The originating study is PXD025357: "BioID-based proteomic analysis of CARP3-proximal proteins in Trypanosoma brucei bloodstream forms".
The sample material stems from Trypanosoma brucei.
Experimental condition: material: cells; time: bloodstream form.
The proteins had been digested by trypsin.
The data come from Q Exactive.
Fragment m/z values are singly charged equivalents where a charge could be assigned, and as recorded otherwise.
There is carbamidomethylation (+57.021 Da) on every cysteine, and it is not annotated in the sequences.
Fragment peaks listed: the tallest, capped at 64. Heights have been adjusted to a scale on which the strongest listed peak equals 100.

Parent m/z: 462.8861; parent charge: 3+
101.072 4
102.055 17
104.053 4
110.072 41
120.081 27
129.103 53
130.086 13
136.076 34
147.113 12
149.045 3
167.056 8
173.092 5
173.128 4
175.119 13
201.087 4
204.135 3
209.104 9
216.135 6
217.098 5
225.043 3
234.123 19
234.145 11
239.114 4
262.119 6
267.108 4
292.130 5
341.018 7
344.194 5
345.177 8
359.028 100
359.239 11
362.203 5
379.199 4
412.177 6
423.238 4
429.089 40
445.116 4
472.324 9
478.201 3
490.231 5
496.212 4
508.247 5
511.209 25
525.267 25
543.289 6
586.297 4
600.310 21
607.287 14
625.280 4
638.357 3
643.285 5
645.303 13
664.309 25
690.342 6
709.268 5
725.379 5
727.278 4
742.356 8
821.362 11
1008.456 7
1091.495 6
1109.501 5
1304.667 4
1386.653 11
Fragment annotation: 147.113 (y1), 379.199 (y3), 508.247 (y4), 645.303 (y5), 525.267 (y9(2+)), 209.104 (b2), 496.212 (b5), 643.285 (b6), 742.356 (b7), 1008.456 (b9), 1109.501 (b10), 129.103 (y1-18), 130.086 (y1-17), 490.231 (y4-18), 478.201 (b5-18), 625.280 (b6-18), 1091.495 (b10-18), 1386.653 (precursor), 102.055 (imm. E), 104.053 (imm. M), 110.072 (imm. H), 120.081 (imm. F)
Possible identities:
  HAEGTFVHETMK 99%
Modifications: none
Chemical formula: C60H91N17O19S
Monoisotopic mass: 1385.6398 Da
Precursor mass error: -2.4 ppm
Cleavages seen: 9 of 11